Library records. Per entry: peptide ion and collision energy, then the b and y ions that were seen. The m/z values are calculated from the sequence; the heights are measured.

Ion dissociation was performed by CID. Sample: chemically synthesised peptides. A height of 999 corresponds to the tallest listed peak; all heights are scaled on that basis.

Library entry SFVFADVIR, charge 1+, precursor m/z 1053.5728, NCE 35
334.176:180 (b3)
387.271:999 (y3)
481.245:60 (b4)
502.298:220 (y4)
552.282:130 (b5)
573.336:60 (y5)
667.309:320 (b6)
720.404:250 (y6)
766.377:210 (b7)
819.472:130 (y7)
879.461:90 (b8)
966.541:20 (y8)

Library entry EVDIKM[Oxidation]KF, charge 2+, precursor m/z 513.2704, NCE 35
166.086:224 (y1)
229.118:143 (b2)
294.181:122 (y2)
341.701:999 (y5 2+)
344.145:143 (b3)
399.215:754 (y6 2+)
430.731:673 (b7 2+)
441.217:306 (y3)
448.749:510 (y7 2+)
457.229:82 (b4)
569.312:632 (y4)
585.324:41 (b5)
682.396:428 (y5)
732.360:82 (b6)
797.423:714 (y6)
860.455:143 (b7)

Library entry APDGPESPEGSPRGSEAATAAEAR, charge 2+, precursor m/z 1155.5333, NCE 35
715.853:50 (y15 2+)
760.395:30 (y8)
828.900:20 (y17 2+)
872.416:130 (y18 2+)
880.368:10 (b9)
1013.975:999 (y21 2+)
1033.491:20 (y11)
1071.488:250 (y22 2+)
1430.698:20 (y15)

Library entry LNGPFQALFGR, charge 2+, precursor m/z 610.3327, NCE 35
175.119:33 (y1)
228.134:100 (b2)
232.140:222 (y2)
285.156:55 (b3)
379.209:533 (y3)
382.208:22 (b4)
419.732:22 (y7 2+)
468.259:344 (y8 2+)
492.293:355 (y4)
496.769:999 (y9 2+)
529.277:33 (b5)
553.791:178 (y10 2+)
563.330:511 (y5)
657.336:44 (b6)
691.389:200 (y6)
728.373:55 (b7)
838.457:67 (y7)
841.457:78 (b8)
935.510:222 (y8)
988.525:67 (b9)
992.531:533 (y9)
1045.547:22 (b10)
1106.574:11 (y10)

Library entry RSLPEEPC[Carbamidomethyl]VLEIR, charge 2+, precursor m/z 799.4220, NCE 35
244.140:14 (b2)
288.203:442 (y2)
356.685:43 (b6 2+)
357.224:86 (b3)
417.246:43 (y3)
443.744:57 (y7 2+)
454.277:29 (b4)
485.227:29 (b8 2+)
530.330:43 (y4)
534.761:57 (b9 2+)
572.787:43 (y9 2+)
583.320:414 (b5)
591.303:43 (b10 2+)
621.313:29 (y10 2+)
629.398:43 (y5)
655.824:43 (b11 2+)
677.855:29 (y11 2+)
712.362:999 (b6)
721.371:57 (y12 2+)
789.429:43 (y6)
886.482:799 (y7)
969.446:71 (b8)
1015.524:314 (y8)
1068.514:185 (b9)
1181.598:143 (b10)
1241.620:185 (y10)
1310.641:956 (b11)
1354.703:86 (y11)
1423.725:200 (b12)
1441.736:157 (y12)

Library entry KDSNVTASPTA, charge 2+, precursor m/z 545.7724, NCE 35
191.103:70 (y2)
244.129:60 (b2)
288.155:839 (y3)
331.161:10 (b3)
375.187:839 (y4)
445.204:40 (b4)
446.225:170 (y5)
450.725:70 (b9 2+)
501.249:619 (b10 2+)
645.320:280 (b6)
646.341:140 (y7)
716.357:969 (b7)
760.384:120 (y8)
803.389:999 (b8)
847.416:20 (y9)
900.442:10 (b9)
1001.490:30 (b10)

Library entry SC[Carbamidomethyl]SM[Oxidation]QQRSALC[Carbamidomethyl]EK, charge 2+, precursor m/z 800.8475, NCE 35
276.155:98 (y2)
335.102:131 (b3)
436.186:459 (y3)
482.137:49 (b4)
491.197:49 (b8 2+)
526.716:33 (b9 2+)
549.270:672 (y4)
560.282:213 (y9 2+)
583.258:180 (b10 2+)
610.196:33 (b5)
620.307:279 (y5)
633.800:33 (y10 2+)
663.273:33 (b11 2+)
677.316:311 (y11 2+)
707.339:295 (y6)
727.795:213 (b12 2+)
738.255:491 (b6)
757.331:147 (y12 2+)
863.440:311 (y7)
894.356:279 (b7)
981.388:410 (b8)
991.499:180 (y8)
1052.425:622 (b9)
1119.557:197 (y9)
1165.509:999 (b10)
1266.593:180 (y10)
1325.540:311 (b11)
1353.625:33 (y11)
1454.582:442 (b12)

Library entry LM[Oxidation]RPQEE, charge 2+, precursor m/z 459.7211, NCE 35
148.060:90 (y1)
261.127:110 (b2)
277.103:70 (y2)
321.673:50 (b5 2+)
329.661:10 (y5 2+)
386.195:999 (b6 2+)
403.179:30 (y6 2+)
417.228:480 (b3)
502.214:450 (y4)
514.281:20 (b4)
642.339:440 (b5)
658.315:509 (y5)
771.382:300 (b6)
805.351:120 (y6)

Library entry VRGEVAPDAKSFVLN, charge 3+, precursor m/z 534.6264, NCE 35
246.145:55 (y2)
306.677:55 (b6 2+)
345.213:22 (y3)
355.203:22 (b7 2+)
412.717:11 (b8 2+)
442.241:22 (b4)
448.235:22 (b9 2+)
492.282:22 (y4)
495.766:799 (y9 2+)
512.283:44 (b10 2+)
541.309:33 (b5)
555.799:22 (b11 2+)
579.314:11 (y5)
612.346:389 (b6)
629.333:78 (b12 2+)
678.867:278 (b13 2+)
707.409:22 (y6)
709.399:22 (b7)
735.409:999 (b14 2+)
824.426:11 (b8)
893.473:11 (y8)
895.463:22 (b9)
990.525:44 (y9)

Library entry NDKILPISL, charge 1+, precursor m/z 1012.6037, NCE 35
358.172:40 (b3)
429.271:120 (y4)
471.256:230 (b4)
542.355:190 (y5)
584.340:999 (b5)
655.439:40 (y6)
681.393:50 (b6)
783.534:110 (y7)
794.477:300 (b7)
881.509:250 (b8)
898.561:30 (y8)

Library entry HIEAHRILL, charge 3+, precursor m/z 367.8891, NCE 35
132.102:100 (y1)
245.186:60 (y2)
251.150:80 (b2)
294.648:90 (b5 2+)
326.219:70 (y5 2+)
358.270:30 (y3)
361.737:999 (y6 2+)
372.699:110 (b6 2+)
380.193:130 (b3)
426.259:50 (y7 2+)
429.241:300 (b7 2+)
451.230:50 (b4)
482.801:110 (y8 2+)
485.783:500 (b8 2+)
514.371:130 (y4)
651.430:10 (y5)

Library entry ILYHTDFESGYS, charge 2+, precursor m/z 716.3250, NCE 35
227.175:20 (b2)
269.113:50 (y2)
326.135:20 (y3)
413.167:90 (y4)
445.724:10 (b7 2+)
510.245:30 (b8 2+)
521.709:10 (y9 2+)
527.298:50 (b4)
542.209:60 (y5)
553.761:40 (b9 2+)
582.272:230 (b10 2+)
603.241:60 (y10 2+)
628.345:40 (b5)
659.783:20 (y11 2+)
663.804:999 (b11 2+)
689.278:569 (y6)
743.372:40 (b6)
804.305:20 (y7)
890.441:110 (b7)
905.352:20 (y8)
1019.483:310 (b8)
1042.411:20 (y9)
1106.515:150 (b9)
1163.537:470 (b10)
1205.475:50 (y10)
1326.600:30 (b11)

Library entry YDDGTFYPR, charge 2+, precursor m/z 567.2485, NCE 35
175.119:40 (y1)
272.172:500 (y2)
279.098:370 (b2)
394.124:220 (b3)
435.235:689 (y3)
451.146:70 (b4)
552.194:230 (b5)
582.303:839 (y4)
683.351:220 (y5)
699.262:220 (b6)
740.373:360 (y6)
855.400:999 (y7)
862.325:230 (b7)
959.378:20 (b8)
970.427:160 (y8)

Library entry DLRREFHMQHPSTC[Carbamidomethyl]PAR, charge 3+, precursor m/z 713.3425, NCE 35
394.690:10 (y7 2+)
463.219:10 (y8 2+)
541.320:20 (b4)
543.269:10 (b8 2+)
592.769:20 (y10 2+)
604.287:30 (y5)
607.298:20 (b9 2+)
661.298:20 (y11 2+)
670.363:70 (b5)
675.828:999 (b10 2+)
691.319:30 (y6)
734.832:10 (y12 2+)
788.372:200 (y7)
877.404:20 (y14 2+)
925.431:50 (y8)
982.454:50 (b16 2+)
1053.489:10 (y9)